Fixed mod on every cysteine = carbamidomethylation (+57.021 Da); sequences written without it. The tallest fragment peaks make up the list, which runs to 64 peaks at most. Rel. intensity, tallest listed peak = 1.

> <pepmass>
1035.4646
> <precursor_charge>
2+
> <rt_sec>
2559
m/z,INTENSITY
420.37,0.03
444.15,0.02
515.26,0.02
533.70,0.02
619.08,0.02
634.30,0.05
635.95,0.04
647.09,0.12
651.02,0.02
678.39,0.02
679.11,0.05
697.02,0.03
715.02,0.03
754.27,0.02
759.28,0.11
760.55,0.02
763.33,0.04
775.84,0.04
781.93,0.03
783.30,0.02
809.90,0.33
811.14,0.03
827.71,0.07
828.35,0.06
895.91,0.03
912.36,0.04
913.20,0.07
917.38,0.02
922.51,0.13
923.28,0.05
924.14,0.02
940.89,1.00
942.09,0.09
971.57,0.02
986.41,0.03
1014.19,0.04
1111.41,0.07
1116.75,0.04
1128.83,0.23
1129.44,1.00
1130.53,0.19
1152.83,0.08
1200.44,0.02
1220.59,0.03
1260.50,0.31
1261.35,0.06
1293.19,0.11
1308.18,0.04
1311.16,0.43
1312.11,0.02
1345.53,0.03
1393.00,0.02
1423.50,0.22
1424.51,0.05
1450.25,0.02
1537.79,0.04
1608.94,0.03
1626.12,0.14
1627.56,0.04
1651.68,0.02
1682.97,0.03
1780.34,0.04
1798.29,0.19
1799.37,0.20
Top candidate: none found
Precursor neutral mass: 2068.915 Da

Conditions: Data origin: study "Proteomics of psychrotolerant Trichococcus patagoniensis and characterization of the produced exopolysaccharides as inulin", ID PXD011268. The sample analysed here came from Trichococcus patagoniensis. Sample details: strain: DSM 18806T; material: cells; treatment: growth at 30 °C; extract: French press lysate, in-gel tryptic digest; fraction: gel slice b. Cleavage enzyme: trypsin. These are CID spectra acquired on LTQ Orbitrap. Expect fragment mass errors of up to 0.5 m/z.